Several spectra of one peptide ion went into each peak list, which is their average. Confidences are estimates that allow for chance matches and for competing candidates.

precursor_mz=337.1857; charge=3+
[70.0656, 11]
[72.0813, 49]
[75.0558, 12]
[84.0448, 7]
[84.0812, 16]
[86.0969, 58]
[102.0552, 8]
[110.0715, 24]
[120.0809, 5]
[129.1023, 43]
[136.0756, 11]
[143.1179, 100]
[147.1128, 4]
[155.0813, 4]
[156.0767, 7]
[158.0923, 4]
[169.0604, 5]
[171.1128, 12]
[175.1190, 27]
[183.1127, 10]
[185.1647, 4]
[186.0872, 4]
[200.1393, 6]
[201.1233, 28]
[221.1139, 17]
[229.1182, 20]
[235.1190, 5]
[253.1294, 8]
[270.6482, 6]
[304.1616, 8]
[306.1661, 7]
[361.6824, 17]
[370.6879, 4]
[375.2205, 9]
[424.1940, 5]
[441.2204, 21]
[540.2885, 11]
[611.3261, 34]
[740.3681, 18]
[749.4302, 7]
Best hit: GIVEAVHER
Probability: 99%
Competing matches: none
Monoisotopic mass: 1008.5352 Da; Backbone bonds with an ion: 7 of 8; Order not fixed by the main ion series: G1-I2
Labelled peaks:
72.0813,imm V
84.0448,imm E-18
86.0969,imm L/I
102.0552,imm E
110.0715,imm H
143.1179,a2
158.0923,y1-17
171.1128,b2
175.1190,y1
201.1233,VE-28 internal
221.1139,y3^2
229.1182,VE internal
270.6482,y4^2
304.1616,y2
306.1661,y5^2
361.6824,y6-18^2
370.6879,y6^2
424.1940,y3-17
441.2204,y3
540.2885,y4
611.3261,y5
740.3681,y6

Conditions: The biological source of the sample is Escherichia coli. How were the ions fragmented? By HCD.